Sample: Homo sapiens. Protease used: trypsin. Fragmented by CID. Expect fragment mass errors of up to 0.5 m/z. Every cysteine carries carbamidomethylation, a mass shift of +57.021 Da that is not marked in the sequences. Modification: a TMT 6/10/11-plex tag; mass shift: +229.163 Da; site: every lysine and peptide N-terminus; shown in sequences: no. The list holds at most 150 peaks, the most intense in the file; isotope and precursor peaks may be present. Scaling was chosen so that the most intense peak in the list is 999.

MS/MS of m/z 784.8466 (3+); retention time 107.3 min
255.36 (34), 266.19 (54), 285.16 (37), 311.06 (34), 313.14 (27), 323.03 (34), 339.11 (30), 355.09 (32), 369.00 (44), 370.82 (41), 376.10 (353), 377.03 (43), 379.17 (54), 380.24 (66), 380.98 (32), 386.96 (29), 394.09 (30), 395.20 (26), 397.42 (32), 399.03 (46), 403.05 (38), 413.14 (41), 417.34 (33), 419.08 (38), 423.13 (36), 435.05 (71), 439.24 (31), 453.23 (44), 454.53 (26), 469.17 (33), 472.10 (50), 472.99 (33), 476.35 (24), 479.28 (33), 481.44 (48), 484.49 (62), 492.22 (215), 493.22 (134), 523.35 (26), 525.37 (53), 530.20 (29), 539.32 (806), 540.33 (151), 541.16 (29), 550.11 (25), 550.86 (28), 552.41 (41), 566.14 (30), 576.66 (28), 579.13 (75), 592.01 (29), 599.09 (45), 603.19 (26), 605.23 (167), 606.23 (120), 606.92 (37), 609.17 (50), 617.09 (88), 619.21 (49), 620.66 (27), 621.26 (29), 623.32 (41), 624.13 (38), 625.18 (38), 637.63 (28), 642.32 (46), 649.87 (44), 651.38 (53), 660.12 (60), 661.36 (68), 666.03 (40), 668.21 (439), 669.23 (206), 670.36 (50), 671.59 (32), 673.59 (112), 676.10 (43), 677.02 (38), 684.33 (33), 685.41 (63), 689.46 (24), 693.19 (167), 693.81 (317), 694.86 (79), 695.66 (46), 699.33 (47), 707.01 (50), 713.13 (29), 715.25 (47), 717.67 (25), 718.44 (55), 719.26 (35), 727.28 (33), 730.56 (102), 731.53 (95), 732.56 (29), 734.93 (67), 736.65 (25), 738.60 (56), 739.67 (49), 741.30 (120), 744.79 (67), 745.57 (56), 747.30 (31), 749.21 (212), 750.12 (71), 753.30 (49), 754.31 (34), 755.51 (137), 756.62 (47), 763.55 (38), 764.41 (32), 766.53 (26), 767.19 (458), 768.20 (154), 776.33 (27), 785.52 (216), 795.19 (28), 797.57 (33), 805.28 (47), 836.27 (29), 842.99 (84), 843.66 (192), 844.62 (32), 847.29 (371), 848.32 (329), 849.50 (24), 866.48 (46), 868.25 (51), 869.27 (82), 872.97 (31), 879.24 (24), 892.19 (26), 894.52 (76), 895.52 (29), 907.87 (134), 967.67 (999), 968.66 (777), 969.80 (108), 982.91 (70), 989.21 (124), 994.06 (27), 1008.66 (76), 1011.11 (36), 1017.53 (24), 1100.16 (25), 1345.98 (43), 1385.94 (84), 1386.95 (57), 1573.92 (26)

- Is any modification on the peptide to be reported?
  Negative.

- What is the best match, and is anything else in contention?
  {"VILSILVPPAILLLEYK": 0.99}

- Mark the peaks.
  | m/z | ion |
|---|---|
| 376.10 | y1 |
| 539.32 | y2 |
| 668.21 | y3 |
| 894.52 | y5 |
| 1385.94 | y10 |
| 693.81 | y10 2+ |
| 755.51 | b5 |
| 967.67 | b7 |
| 617.09 | b10 2+ |
| 1345.98 | b11 |
| 673.59 | b11 2+ |
| 842.99 | b14 2+ |
| 907.87 | b15 2+ |
| 989.21 | b16 2+ |
| 377.03 | y1 isotope |
| 540.33 | y2 isotope |
| 669.23 | y3 isotope |
| 756.62 | b5 isotope |
| 895.52 | y5 isotope |
| 968.66 | b7 isotope |
| 1386.95 | y10 isotope |

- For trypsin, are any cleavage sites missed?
  No missed sites.

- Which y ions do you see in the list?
  y1, y2, y3, y5 and y10.

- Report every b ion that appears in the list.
  b5, b7, b10, b11, b14, b15 and b16.